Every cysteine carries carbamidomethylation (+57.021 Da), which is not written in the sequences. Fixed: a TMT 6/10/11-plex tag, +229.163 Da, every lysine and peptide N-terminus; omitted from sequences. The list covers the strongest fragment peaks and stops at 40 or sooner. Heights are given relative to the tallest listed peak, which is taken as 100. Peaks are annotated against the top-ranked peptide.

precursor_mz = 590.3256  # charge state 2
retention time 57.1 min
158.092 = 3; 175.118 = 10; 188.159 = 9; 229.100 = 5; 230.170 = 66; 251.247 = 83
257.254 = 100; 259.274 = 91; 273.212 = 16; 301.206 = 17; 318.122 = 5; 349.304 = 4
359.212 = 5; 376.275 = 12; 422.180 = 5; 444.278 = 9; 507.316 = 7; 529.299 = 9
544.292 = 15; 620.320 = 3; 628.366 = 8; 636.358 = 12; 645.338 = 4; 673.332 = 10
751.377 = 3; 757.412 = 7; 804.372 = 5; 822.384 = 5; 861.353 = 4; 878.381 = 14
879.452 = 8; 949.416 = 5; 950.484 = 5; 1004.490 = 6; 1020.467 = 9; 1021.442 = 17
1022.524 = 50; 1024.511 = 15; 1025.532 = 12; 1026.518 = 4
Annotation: 230.170: tag ion; 273.212: a1; 301.206: b1; 376.275: y1; 507.316: y2; 544.292: b4; 636.358: y3; 645.338: a5; 673.332: b5; 751.377: y4; 804.372: b6; 879.452: y6
Match: AGADEMK
Estimated confidence: confident, 99%
Modified residues: only the fixed ones
Elemental formula: C44[13C]8H88N10[15N]2O16S
Calculated mass: 1178.6371 Da
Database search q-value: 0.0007
Protein: UspA domain-containing protein (MGAL_10B076324, A0A8B6H6V5)
Position in protein: 64-70
Species: Mytilus galloprovincialis
Apparently also in the isolation window: APMVESCR, charge 2, m/z 589.80; its peaks: 175.118: y1; 422.180: y3; 529.299: b3; 628.366: b4; 757.412: b5; 878.381: y7

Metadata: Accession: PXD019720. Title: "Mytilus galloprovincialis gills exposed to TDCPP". Organism: Mytilus galloprovincialis. The sample: run type: fraction series; material: gills; mixed conditions: control, solvent control (acetone) and TDCPP 10 µg/L at 7 and 28 days; extract: high pH reversed-phase peptide fraction; fraction: fraction 3. Peptides were produced with trypsin as the protease. The experiment used LTQ Orbitrap Elite as its mass spectrometer.